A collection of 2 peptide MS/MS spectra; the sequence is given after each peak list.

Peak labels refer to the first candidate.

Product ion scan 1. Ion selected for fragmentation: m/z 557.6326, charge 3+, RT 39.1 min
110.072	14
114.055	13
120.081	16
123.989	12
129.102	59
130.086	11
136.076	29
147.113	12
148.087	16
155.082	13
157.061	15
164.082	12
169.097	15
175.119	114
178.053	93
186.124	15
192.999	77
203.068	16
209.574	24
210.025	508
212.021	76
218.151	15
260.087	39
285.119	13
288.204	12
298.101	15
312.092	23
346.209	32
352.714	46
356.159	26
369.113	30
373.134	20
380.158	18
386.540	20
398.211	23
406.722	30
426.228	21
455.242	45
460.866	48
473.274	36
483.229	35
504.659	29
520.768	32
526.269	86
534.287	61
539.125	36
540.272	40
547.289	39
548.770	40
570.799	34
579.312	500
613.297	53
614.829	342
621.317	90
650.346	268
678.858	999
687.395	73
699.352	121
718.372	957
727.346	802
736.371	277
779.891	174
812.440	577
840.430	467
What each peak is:
147.113  y1 +K
218.151  y2 +A
346.209  y4 +GA
534.287  y6 +ST
621.317  y7 +S
718.372  y8 +P
613.297  b7
727.346  b8 +N
840.430  b9 +I
129.102  y1-H2O
130.086  y1-NH3
699.352  a8
812.440  a9
Rank 1: GGRAVN(deam)GNIIPSSTGAAK (confidence 85%); or GGRAVNGN(deam)IIPSSTGAAK (confidence 5%)
Residues the ladder does not order: G1-G7, S13-T14, G15-A16

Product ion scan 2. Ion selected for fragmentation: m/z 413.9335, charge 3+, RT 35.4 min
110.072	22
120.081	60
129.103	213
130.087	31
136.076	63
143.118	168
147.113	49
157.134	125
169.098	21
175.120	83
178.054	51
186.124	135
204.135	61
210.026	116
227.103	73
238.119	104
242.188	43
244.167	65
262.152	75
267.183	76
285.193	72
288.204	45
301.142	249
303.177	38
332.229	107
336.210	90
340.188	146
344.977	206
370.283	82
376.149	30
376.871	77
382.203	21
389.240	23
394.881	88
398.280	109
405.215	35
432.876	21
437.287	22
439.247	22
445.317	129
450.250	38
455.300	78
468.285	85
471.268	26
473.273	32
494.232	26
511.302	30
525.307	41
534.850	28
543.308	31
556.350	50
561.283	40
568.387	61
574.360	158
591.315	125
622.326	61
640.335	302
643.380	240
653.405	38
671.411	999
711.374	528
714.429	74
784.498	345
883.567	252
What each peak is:
147.113  y1 +K
204.135  y2 +G
332.229  y3 +K
445.317  y4 +L
574.360  y5 +E
671.411  y6 +P
336.210  y6^2
784.498  y7 +L
883.567  y8 +V
534.850  y10^2 +GK
455.300  b5
568.387  b6 +L
129.103  y1-H2O
130.087  y1-NH3
186.124  y2-H2O
556.350  y5-H2O
653.405  y6-H2O
437.287  b5-H2O
143.118  a2
285.193  VGK internal
340.188  LPE internal
398.280  GKVL internal
468.285  PELK internal
525.307  PELKG internal
Rank 1: AVGKVLPELKGK selected as M+1 (confidence 99%)
Residues the ladder does not order: A1-V2, G3-K4

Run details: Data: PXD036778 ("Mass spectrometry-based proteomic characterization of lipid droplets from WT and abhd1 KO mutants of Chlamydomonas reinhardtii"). The analysed material came from Chlamydomonas reinhardtii. Lipid droplets were isolated from nitrogen-starved Chlamydomonas reinhardtii wild type and two abhd1 insertional knockout mutants. Label-free proteomics compares the LD protein composition between the mutants and wild type, with three replicates each. The sample: material: isolated lipid droplets; treatment: nitrogen starvation; genotype: abhd1-2 knockout. The digestion used trypsin. For these measurements the instrument was Q Exactive HF.